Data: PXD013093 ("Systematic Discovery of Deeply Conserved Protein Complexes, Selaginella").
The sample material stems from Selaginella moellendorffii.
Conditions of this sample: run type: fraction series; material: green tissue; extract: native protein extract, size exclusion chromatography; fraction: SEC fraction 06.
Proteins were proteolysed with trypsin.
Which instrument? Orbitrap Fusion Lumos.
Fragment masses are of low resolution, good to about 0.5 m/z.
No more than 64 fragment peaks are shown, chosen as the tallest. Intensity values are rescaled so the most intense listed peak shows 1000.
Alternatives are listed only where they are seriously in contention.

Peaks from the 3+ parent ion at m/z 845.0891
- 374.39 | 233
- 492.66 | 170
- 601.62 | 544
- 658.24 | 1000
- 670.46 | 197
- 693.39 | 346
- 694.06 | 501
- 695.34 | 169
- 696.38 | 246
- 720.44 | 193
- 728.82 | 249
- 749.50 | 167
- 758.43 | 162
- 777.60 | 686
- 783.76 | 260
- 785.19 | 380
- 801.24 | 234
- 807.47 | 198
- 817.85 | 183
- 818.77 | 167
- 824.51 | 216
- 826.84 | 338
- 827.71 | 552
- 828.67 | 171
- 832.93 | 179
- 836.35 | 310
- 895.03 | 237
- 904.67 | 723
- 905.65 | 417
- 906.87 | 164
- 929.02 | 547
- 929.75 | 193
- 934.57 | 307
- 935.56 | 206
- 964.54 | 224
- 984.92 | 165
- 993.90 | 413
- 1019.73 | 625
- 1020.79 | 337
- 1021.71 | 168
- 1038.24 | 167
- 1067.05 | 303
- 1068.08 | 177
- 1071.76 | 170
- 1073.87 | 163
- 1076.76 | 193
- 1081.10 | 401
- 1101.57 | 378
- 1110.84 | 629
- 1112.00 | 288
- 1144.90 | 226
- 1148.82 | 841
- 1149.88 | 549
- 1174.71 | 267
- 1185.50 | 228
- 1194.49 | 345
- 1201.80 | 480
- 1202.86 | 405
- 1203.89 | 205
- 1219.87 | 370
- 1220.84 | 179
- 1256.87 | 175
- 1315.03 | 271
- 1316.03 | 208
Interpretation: PIYPGGSFDPLGLAEDPEAFAELK
Probability correct: 0.90
Close rivals: none found
Modified residues: none | Molecular formula: C118H173N25O37 | Monoisotopic mass: 2532.2424 Da | Precursor mass error: +1.2 ppm | Intensity explained: 43% | Bond coverage: 10 of 23
What each peak is: y7 at 807.47, y8 at 904.67, y9 at 1019.73, y10 at 1148.82, y11 at 1219.87, b3 at 374.39, b9 at 934.57, b11 at 1144.90, b12 at 1201.80, b12^2 at 601.62, b13^2 at 658.24, b14^2 at 693.39, b23^2 at 1194.49, y21-H2O^2 at 1071.76, b23-H2O^2 at 1185.50, y8 iso1 at 905.65, b9 iso1 at 935.56, y9 iso1 at 1020.79, y10 iso1 at 1149.88, b12 iso1 at 1202.86, y11 iso1 at 1220.84